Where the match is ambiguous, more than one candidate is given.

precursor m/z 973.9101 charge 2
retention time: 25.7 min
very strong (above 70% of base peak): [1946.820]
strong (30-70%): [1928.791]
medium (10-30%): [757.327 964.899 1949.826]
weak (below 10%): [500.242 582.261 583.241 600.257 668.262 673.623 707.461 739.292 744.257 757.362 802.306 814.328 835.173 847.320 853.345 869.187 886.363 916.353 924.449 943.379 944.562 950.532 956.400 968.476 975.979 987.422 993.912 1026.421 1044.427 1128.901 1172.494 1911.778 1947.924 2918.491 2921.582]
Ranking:
- QLNEDC[+57.0215]SLTEPC[+57.0215]DHTK [0.90]
Monoisotopic mass: 1945.8146 Da | Cleavages seen: 7 of 15 | Precursor neutral mass: 1945.806 Da
What each peak is: 500.242 [y_4]; 757.327 [y_6]; 886.363 [y_7]; 987.422 [y_8]; 853.345 [y_14^2]; 600.257 [b_5]; 847.320 [b_7]; 583.241 [b_5-NH3]; 943.379 [b_8-NH3]; 1044.427 [b_9-NH3]; 1172.494 [b_10-H2O]; 964.899 [precursor-H2O^2]; 1946.820 [precursor]

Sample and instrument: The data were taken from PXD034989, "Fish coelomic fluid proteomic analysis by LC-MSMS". The protease here was trypsin. Which instrument? timsTOF Pro.